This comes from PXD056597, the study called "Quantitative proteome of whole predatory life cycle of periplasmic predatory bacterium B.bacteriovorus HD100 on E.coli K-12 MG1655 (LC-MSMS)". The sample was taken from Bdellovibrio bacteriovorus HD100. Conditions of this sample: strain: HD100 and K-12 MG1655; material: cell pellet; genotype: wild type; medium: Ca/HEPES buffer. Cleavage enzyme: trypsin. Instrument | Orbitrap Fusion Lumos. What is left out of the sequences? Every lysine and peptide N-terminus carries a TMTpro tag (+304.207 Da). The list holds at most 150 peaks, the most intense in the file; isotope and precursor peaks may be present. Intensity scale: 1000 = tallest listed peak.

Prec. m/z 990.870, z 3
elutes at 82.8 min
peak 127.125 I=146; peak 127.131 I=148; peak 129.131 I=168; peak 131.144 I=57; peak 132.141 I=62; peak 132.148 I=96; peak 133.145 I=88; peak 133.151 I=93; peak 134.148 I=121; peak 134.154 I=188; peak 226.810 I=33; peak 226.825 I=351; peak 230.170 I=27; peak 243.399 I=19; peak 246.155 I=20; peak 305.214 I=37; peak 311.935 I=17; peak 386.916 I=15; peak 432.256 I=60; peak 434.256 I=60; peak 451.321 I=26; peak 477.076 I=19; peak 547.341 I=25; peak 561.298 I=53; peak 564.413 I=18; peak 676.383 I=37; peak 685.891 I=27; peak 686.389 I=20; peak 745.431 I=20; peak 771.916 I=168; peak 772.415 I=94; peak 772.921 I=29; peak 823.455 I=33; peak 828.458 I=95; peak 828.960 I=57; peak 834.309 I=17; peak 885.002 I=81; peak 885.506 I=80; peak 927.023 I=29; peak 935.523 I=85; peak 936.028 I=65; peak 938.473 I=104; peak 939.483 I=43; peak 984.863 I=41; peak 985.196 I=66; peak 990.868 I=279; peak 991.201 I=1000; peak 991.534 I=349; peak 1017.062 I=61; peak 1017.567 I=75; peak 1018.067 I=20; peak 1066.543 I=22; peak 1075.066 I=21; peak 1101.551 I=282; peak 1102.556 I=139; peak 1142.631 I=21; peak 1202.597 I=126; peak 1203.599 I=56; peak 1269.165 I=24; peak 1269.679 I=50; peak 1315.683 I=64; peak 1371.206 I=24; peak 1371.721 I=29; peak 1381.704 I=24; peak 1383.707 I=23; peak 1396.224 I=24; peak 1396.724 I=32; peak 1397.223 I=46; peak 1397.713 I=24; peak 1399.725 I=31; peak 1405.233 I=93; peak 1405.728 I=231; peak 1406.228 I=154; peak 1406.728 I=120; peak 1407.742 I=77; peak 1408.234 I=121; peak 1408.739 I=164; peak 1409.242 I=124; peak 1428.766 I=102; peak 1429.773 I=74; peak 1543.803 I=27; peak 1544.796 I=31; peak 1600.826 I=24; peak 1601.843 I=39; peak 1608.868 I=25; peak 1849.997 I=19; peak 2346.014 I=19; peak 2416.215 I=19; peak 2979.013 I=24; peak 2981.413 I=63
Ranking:
1. ELEFDKGDLLTPSNLEESVAR (confidence 99%)
PTMs: only the fixed ones; Formula: C118[13C]14H214N28[15N]4O44; Calculated monoisotopic mass: 2969.5843 Da; Cleavages seen: 14 of 20; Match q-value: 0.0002; From protein: Bacterial surface antigen (Bd2495, Q6MKB1); Residues: 524-544
Marked peaks:
  127.125 reporter
  127.131 reporter
  129.131 reporter
  131.144 reporter
  132.141 reporter
  132.148 reporter
  133.145 reporter
  133.151 reporter
  134.148 reporter
  134.154 reporter
  246.155 y2
  305.214 intact tag
  432.256 y4
  434.256 b1
  547.341 b2
  561.298 y5
  676.383 b3
  685.891 b6(2+)
  686.389 b6(2+) M+1
  771.916 b8(2+)
  772.415 b8(2+) M+1
  772.921 b8(2+) M+2
  823.455 b4
  828.458 b9(2+)
  828.960 b9(2+) M+1
  885.002 b10(2+)
  885.506 b10(2+) M+1
  935.523 b11(2+)
  936.028 b11(2+) M+1
  938.473 b5
  939.483 b5 M+1
  984.863 prec-H2O(3+)
  985.196 prec-H2O(3+) M+1
  990.868 prec(3+)
  1017.062 y16(2+)
  1017.567 y16(2+) M+1
  1018.067 y16(2+) M+2
  1101.551 y10
  1102.556 y10 M+1
  1202.597 y11
  1203.599 y11 M+1
  1269.165 y20(2+)
  1315.683 y12
  1428.766 y13
  1429.773 y13 M+1
  1543.803 y14
  1544.796 y14 M+1
  1600.826 y15
  1601.843 y15 M+1